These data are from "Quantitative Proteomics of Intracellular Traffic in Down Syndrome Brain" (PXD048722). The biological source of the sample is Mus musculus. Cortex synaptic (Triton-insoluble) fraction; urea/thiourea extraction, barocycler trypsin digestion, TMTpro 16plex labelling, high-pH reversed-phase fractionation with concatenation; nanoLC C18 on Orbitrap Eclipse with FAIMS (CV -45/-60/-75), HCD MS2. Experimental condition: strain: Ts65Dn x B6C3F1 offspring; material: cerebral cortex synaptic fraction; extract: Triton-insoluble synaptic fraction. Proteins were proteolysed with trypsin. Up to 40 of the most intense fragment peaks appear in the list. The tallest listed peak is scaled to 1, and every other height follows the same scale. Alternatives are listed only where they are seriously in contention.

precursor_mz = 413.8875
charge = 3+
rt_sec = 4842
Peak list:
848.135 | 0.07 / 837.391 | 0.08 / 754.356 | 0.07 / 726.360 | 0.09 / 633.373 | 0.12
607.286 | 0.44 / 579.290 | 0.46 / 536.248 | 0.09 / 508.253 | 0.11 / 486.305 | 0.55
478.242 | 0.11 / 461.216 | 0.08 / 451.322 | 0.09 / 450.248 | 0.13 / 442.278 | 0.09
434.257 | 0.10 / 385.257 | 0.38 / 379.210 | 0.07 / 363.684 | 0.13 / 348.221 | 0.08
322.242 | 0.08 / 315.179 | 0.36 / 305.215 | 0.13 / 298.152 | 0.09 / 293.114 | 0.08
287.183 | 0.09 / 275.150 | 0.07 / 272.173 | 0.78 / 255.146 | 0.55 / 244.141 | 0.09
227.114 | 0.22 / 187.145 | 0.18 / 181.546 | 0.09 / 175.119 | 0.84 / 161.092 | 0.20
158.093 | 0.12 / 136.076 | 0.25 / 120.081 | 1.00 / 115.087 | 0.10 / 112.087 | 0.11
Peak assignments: 175.119 (y1 +R); 272.173 (y2 +P); 385.257 (y3 +L); 486.305 (y4 +T); 633.373 (y5 +F); 315.179 (b3 +ASR); 158.093 (b3(2+)); 478.242 (b4 +Y); 607.286 (b5 +E); 754.356 (b6 +F); 255.146 (y2-NH3); 298.152 (b3-NH3); 461.216 (b4-NH3); 837.391 (b7-H2O); 287.183 (a3); 450.248 (a4); 579.290 (a5); 726.360 (a6); 244.141 (int. SR); 293.114 (int. YE); 536.248 (int. SRYE); 112.087 (imm. R-NH3); 120.081 (imm. F); 136.076 (imm. Y)
Top hit: ASRYEFTLPR (0.99)
Monoisotopic mass: 1238.6408 Da | Precursor mass error: -0.1 ppm | Bonds covered: 7 of 9 | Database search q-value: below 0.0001 | Source protein: Protein shisa-7 (Shisa7, Q8C3Q5) | Location: 416-425 | Neutral mass: 1238.641 Da | Order taken from the database: A1-R3